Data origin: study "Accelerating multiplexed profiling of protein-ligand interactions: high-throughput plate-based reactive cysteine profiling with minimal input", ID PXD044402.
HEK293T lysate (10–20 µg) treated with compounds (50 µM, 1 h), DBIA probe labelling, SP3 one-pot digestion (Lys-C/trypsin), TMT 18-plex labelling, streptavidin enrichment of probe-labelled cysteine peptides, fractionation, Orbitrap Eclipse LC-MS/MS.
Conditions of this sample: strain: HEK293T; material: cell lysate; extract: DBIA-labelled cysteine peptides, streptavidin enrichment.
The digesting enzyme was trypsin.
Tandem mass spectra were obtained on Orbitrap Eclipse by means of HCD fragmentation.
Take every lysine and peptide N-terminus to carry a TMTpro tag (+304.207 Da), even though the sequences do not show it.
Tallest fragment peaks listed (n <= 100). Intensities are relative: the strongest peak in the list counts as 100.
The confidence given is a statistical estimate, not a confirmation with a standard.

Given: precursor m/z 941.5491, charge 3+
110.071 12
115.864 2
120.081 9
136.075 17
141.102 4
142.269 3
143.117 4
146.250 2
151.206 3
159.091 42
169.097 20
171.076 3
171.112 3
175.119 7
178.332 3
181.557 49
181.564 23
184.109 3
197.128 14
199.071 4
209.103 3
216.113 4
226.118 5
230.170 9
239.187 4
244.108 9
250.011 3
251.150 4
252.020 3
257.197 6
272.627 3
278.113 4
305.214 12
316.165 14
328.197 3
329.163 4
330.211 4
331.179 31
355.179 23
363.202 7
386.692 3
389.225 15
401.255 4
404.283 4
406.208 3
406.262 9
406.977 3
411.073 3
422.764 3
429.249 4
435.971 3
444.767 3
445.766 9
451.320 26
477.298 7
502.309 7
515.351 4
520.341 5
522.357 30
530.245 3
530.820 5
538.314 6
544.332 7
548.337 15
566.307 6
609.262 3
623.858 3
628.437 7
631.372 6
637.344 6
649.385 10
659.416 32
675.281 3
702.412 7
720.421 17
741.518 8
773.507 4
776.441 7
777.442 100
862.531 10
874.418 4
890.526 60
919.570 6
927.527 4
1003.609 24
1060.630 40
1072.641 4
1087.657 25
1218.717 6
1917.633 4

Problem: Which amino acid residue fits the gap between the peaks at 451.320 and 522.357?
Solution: Here the gap is 71.037, a match for alanine (A) with its residue mass of 71.037.

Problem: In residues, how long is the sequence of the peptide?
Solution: The peptide is 22 residues long.

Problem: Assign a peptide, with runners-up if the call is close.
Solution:
1. TAATAGIIGWVYGGIPAFIHAK (99%)

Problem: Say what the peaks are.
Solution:
- 451.320: y_1
- 522.357: y_2
- 659.416: y_3
- 330.211: y_3^2
- 919.570: y_5
- 1087.657: y_7
- 544.332: y_7^2
- 406.262: b_1
- 477.298: b_2
- 548.337: b_3
- 649.385: b_4
- 720.421: b_5
- 777.442: b_6
- 890.526: b_7
- 1003.609: b_8
- 1060.630: b_9
- 631.372: b_4-18
- 702.412: b_5-18
- 520.341: a_3
- 862.531: a_7
- 141.102: internal PA-28
- 143.117: internal GI-28
- 169.097: internal PA
- 171.112: internal GI
- 209.103: internal HA
- 216.113: internal GW-28
- 244.108: internal GW
- 251.150: internal IH
- 278.113: internal YGG
- 316.165: internal PAF
- 429.249: internal IPAF
- 566.307: internal PAFIH
- 637.344: internal PAFIHA
- 110.071: imm(H)
- 120.081: imm(F)
- 136.075: imm(Y)
- 159.091: imm(W)
- 305.214: cleaved tag

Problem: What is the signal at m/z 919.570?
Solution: The annotation at m/z 919.570 is y_5, which stands for the last 5 residues (FIHAK), charge 1+.

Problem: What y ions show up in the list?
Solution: y1, y2, y3, y5 and y7.